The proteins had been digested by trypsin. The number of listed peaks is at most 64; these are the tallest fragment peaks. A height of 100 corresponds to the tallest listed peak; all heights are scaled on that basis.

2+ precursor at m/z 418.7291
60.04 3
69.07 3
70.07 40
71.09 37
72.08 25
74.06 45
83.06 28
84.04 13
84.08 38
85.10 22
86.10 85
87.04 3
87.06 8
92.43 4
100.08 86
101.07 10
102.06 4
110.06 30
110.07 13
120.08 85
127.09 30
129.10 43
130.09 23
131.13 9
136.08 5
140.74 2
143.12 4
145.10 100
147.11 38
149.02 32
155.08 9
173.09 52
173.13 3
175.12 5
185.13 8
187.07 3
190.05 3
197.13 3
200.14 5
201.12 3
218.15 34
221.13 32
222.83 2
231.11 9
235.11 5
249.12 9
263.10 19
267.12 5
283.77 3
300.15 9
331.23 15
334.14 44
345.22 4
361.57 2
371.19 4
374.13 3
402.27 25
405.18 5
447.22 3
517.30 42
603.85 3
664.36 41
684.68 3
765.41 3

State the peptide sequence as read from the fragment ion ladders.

For the precursor at m/z 418.7291 in charge state 2+, the neutral mass is 835.444 Da.

y ladder, read from the C-terminal end, beginning with water plus a proton (19.018):
y1 147.11: +128.09 = K
y2 218.15: +71.04 = A
y3 331.23: +113.08 = L/I
y4 402.27: +71.04 = A
y5 517.30: +115.03 = D
y6 664.36: +147.06 = F
y7 765.41: +101.05 = T
The gap from the last y ion to the whole peptide (MH+) is 71.04, which corresponds to A

So the match is ATFDALAK, and its mass works out to 835.444 Da. Note that the steps do not separate L from I.

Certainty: 99%
Marked peaks:
y1	147.11
y2	218.15
y3	331.23
y4	402.27
y5	517.30
y6	664.36
y7	765.41
b2	173.09
y1-H2O	129.10
y1-NH3	130.09
y2-H2O	200.14
y2-NH3	201.12
b2-H2O	155.08
a2	145.10
int. AL	185.13
int. DA	187.07
int. TF-CO	221.13
int. TF-H2O	231.11
int. FD-CO	235.11
int. TF	249.12
int. FD	263.10
int. DAL	300.15
int. FDA	334.14
int. DALA	371.19
int. FDAL	447.22
immonium T	74.06
immonium K-NH3	84.08
immonium L/I	86.10
immonium F	120.08